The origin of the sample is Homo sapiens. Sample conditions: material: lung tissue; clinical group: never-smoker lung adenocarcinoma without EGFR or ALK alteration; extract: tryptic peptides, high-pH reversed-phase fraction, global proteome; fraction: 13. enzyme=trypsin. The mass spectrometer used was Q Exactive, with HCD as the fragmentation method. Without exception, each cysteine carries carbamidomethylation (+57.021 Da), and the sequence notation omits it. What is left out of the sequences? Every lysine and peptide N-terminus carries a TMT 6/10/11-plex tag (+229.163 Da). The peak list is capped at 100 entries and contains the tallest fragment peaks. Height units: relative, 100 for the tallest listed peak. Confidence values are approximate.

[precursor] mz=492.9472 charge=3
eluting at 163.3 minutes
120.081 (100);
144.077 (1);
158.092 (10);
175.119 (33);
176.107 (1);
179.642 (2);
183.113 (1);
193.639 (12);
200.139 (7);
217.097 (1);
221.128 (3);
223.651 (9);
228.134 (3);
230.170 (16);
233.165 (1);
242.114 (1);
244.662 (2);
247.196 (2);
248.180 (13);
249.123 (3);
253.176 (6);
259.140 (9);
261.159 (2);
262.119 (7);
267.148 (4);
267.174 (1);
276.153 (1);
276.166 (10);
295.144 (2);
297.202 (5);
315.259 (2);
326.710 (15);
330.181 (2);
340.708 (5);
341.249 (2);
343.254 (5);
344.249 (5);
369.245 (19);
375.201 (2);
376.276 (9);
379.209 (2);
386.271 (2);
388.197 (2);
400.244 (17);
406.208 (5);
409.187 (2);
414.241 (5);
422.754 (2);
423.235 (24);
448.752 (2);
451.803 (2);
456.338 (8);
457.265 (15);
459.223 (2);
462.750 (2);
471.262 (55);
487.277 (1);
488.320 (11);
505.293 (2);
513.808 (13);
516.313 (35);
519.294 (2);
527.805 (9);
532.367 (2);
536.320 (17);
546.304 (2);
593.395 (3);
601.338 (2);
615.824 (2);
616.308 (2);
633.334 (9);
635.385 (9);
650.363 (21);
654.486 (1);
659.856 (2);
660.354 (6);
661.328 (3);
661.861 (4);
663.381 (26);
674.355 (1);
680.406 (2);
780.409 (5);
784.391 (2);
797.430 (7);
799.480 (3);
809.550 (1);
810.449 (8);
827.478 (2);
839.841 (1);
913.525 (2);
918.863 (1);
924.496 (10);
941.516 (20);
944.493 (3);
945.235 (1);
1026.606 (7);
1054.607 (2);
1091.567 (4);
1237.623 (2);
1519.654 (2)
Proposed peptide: RFFFNIFTR
Estimated probability: 0.99
Molecular formula: C70[13C]4H106N17[15N]O14; Precursor error: -2.9 ppm; Explained intensity: 69%; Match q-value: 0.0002; Source protein: Tissue factor pathway inhibitor (TFPI, P10646); Taxon: Homo sapiens; Observed mass: 1475.820 Da; Residues the ladder does not order: none
Explained peaks: 120.081: Imm-F; 471.262: b(5)^2; 516.313: b(2)-17; 175.119: y(1); 663.381: b(3)-17; 423.235: y(3); 650.363: y(5); 941.516: b(5); 536.320: y(4); 230.170: whole tag; 193.639: b(1)^2; 276.166: y(2); 924.496: b(5)-17; 158.092: y(1)-17; 527.805: b(6)^2; 259.140: y(2)-17; 633.334: y(5)-17; 810.449: b(4)-17; 262.119: internal FN; 797.430: y(6); 1026.606: a(6); 200.139: internal NI-28; 406.208: y(3)-17; 780.409: y(6)-17; 340.708: b(3)^2; 414.241: b(4)^2; 1091.567: y(8); 267.148: internal FF-28; 249.123: internal FT; 944.493: y(7); 799.480: a(4); 221.128: internal FT-28; 228.134: internal NI; 680.406: b(3); 462.750: b(5)-17^2; 386.271: b(1); 601.338: b(7)^2; 827.478: b(4); 409.187: internal FFN; 913.525: a(5); 261.159: internal IF; 1054.607: b(6); 519.294: y(4)-17; 375.201: internal FNI; 295.144: internal FF; 267.174: b(2)^2; 233.165: internal IF-28; 487.277: precursor-17^3